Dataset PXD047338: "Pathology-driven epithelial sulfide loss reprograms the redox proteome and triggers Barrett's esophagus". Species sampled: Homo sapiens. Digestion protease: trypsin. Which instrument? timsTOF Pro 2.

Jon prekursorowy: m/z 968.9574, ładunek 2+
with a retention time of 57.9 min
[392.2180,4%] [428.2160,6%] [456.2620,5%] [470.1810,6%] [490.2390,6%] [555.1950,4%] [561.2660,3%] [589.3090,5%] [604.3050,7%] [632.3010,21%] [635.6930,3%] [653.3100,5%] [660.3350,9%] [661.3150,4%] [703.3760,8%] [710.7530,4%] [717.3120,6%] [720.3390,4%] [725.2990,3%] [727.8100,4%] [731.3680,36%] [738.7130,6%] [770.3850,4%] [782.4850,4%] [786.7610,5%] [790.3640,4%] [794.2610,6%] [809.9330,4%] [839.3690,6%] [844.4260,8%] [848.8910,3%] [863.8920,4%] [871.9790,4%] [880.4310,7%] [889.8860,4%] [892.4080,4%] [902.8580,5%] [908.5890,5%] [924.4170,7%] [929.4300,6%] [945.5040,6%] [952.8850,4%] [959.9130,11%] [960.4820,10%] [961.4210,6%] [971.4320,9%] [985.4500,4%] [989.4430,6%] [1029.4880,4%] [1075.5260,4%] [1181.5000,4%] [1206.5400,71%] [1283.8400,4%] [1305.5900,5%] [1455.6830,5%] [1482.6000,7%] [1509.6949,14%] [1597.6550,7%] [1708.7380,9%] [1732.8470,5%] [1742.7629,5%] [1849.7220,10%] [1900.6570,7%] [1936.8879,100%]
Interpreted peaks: no ion series assigned
Sequence: no confident match
Observed mass: 1935.900 Da